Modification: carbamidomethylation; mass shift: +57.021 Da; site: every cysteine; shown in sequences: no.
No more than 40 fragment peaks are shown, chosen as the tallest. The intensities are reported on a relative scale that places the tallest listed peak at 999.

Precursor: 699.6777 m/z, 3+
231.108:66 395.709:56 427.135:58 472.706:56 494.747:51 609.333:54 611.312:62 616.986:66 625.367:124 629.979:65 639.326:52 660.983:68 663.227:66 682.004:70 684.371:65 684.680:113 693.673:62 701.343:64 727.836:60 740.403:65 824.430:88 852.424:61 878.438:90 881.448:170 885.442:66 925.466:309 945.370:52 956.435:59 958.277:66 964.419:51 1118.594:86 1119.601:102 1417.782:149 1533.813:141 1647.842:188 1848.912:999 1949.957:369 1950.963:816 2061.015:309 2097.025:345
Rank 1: FTSNDDSLVLQHDAGPPGVK
Certainty: 0.90
Error: -2.9 ppm | Backbone bonds with an ion: 9 of 19 | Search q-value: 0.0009 | Taxon: Flavobacterium johnsoniae | Observed mass: 2096.011 Da | Residues the ladder does not order: S7-L8, L10-H12, A14-K20
Assigned peaks:
m/z 625.37: y7
m/z 740.40: y8
m/z 1118.59: y11
m/z 609.33: y12^2+
m/z 1417.78: y14
m/z 1647.84: y16
m/z 824.43: y16^2+
m/z 881.45: y17^2+
m/z 1848.91: y18
m/z 1949.96: y19
m/z 494.75: y10-17^2+
m/z 231.11: b2-18
m/z 663.23: b6-17
m/z 727.84: b13-18^2+
m/z 693.67: prec-18^3+
m/z 2097.03: prec
m/z 1119.60: y11 13C
m/z 1950.96: y19 13C

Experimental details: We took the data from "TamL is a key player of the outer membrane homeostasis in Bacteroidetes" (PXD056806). In terms of species, the sample is from Flavobacterium johnsoniae. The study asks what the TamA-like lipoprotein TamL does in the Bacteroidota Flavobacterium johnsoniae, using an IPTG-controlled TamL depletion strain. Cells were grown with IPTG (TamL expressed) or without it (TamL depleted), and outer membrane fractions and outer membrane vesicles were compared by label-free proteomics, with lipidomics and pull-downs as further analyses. Conditions of this sample: medium: CYE medium. Protease for the digest: trypsin. The spectra were recorded on timsTOF Pro.